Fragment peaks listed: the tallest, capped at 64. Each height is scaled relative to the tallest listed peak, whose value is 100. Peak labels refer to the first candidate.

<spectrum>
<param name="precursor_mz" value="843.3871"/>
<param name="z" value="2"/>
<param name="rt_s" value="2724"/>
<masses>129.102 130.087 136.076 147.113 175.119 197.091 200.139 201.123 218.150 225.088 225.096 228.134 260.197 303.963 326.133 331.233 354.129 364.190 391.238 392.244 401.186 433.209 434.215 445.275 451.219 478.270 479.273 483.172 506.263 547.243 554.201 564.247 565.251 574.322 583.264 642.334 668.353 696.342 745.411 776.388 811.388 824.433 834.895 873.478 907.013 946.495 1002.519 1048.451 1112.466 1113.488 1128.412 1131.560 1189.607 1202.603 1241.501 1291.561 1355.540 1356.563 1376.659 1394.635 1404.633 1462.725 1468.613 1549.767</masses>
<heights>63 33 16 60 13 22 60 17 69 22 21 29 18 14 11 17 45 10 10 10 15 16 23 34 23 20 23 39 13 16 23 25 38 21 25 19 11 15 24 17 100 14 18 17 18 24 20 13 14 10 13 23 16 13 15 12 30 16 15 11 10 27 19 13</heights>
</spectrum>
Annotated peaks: y1-18 = 129.102; y1-17 = 130.087; y1 = 147.113; a2 = 200.139; y2-17 = 201.123; y2 = 218.150; b2 = 228.134; y3 = 331.233; y4 = 445.275; y5 = 574.322; precursor-64^2 = 811.388; b10-64 = 1048.451; b10 = 1112.466; b11 = 1241.501; b12 = 1355.540; y13-64 = 1394.635; b13-64 = 1404.633; b13 = 1468.613
Sequence: NLTEEM[+15.9949]AGLDENIAK with a sodium ion in place of a proton (+21.982 Da); the site is not settled 0.40 / something unlisted 0.60
Neutral mass: 1684.760 Da

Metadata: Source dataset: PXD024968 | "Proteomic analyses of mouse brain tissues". Sampled organism(s): Mus musculus. The study examines brain proteome changes in a creatine transporter (Slc6a8) knockout mouse model of creatine transporter deficiency and the effect of intranasal dodecyl creatine ester treatment. Label-free proteomics was done on cortex, hippocampus, cerebellum, brain stem and muscle from wild-type, vehicle-treated knockout and treated knockout mice (8 per group). This run set holds vehicle-treated knockout and wild-type mice. Proteolytic enzyme: trypsin. Mass spectrometer: Q Exactive HF. Fragmentation method: HCD.